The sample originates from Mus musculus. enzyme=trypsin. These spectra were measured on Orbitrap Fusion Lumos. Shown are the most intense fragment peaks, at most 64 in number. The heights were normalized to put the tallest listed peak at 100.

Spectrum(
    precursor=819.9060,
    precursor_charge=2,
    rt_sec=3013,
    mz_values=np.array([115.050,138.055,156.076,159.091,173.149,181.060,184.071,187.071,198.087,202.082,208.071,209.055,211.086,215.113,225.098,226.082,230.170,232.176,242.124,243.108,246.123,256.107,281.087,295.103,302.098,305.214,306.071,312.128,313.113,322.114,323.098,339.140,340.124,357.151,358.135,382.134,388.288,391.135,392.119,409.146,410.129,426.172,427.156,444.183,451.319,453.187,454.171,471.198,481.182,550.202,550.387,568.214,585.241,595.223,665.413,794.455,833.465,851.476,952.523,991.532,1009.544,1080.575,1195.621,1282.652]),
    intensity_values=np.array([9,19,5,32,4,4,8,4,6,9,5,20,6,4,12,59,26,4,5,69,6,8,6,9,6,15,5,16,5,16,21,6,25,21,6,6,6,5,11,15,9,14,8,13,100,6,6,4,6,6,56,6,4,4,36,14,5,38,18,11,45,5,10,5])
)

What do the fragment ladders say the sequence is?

The precursor ion (m/z 819.9060, charge 2+) has a neutral mass of 1637.797 Da.

y series from the C-terminal end, starting value H2O + H+ (19.018):
y1 451.319: +432.301 = K(+304.21)
y2 550.387: +99.068 = V
y3 665.413: +115.026 = D
y4 794.455: +129.042 = E
y5 851.476: +57.021 = G
y6 952.523: +101.047 = T
y7 1009.544: +57.021 = G
y8 1195.621: +186.077 = W
y9 1282.652: +87.031 = S
From: last y ion; to: whole peptide (MH+); difference: 356.15 = a gap of unknown composition

b series | from N-terminus | start H+ (1.007):
b2 243.108: +242.101 = perhaps N + Q (order unknown)
b3 357.151: +114.043 = N
b4 444.183: +87.032 = S

Reading, N- to C-terminus: [gap 242.101]NSWGTGEDVK[TMTpro] (unresolved stretches are given as masses).

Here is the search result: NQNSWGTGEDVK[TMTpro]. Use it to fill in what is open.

242.101 Da is NQ, whose residues add up to 242.102.
The whole peptide comes to 1637.797 Da, against 1637.797 measured.

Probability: 99%
Assignments: 159.091 immonium W; 184.071 NS-H2O internal; 187.071 GE internal; 202.082 NS internal; 215.113 a(2); 225.098 b(2)-H2O; 226.082 b(2)-NH3; 243.108 b(2); 302.098 GED internal; 305.214 intact tag; 339.140 b(3)-H2O; 340.124 b(3)-NH3; 357.151 b(3); 426.172 b(4)-H2O; 427.156 b(4)-NH3; 444.183 b(4); 451.319 y(1); 550.387 y(2); 665.413 y(3); 794.455 y(4); 833.465 y(5)-H2O; 851.476 y(5); 952.523 y(6); 991.532 y(7)-H2O; 1009.544 y(7); 1195.621 y(8); 1282.652 y(9)